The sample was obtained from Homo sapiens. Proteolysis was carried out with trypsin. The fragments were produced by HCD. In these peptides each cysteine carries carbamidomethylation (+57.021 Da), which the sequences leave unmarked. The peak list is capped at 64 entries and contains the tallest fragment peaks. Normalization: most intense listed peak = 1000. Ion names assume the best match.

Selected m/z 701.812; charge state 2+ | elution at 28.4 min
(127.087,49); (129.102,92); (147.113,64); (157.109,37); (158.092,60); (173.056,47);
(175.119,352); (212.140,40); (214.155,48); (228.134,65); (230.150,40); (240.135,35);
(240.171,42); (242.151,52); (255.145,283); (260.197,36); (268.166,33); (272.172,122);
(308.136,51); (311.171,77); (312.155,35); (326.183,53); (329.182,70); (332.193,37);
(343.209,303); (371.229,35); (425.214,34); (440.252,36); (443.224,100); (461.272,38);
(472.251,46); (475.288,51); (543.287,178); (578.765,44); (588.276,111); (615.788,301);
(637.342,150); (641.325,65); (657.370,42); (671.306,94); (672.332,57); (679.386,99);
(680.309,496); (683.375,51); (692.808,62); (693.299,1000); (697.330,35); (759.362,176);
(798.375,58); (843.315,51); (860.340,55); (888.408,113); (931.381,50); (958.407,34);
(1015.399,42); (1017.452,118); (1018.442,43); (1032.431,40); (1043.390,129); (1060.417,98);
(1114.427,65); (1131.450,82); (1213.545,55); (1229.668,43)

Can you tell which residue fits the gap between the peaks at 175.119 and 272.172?
A gap of 97.053 fits proline (P), residue mass 97.053.

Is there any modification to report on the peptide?
Yes, record carbamylation on the N-terminus.

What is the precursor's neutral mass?
1401.609 Da, where the mass equals 2 times (m/z − 1.00728).

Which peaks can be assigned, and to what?
175.119: y1, 272.172: y2, 343.209: y3, 472.251: y4, 543.287: y5, 672.332: y6, 759.362: y7, 888.408: y8, 1017.452: y9, 615.788: y11^2, 173.056: b1, 860.340: b7, 931.381: b8, 1060.417: b9, 1131.450: b10, 157.109: y1-H2O, 158.092: y1-NH3, 255.145: y2-NH3, 326.183: y3-NH3, 578.765: y10-NH3^2, 1213.545: y11-NH3, 843.315: b7-NH3, 1043.390: b9-NH3, 1114.427: b10-NH3, 692.808: precursor-H2O^2, 693.299: precursor-NH3^2

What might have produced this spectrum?
(carb)-EGREESEAEAPR
Confidence: 99%
Close rivals: none close

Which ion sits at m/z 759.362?
The peak at m/z 759.362 is y7: the last 7 residues (SEAEAPR), charge 1+.

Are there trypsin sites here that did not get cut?
Uncut after R3; total 1.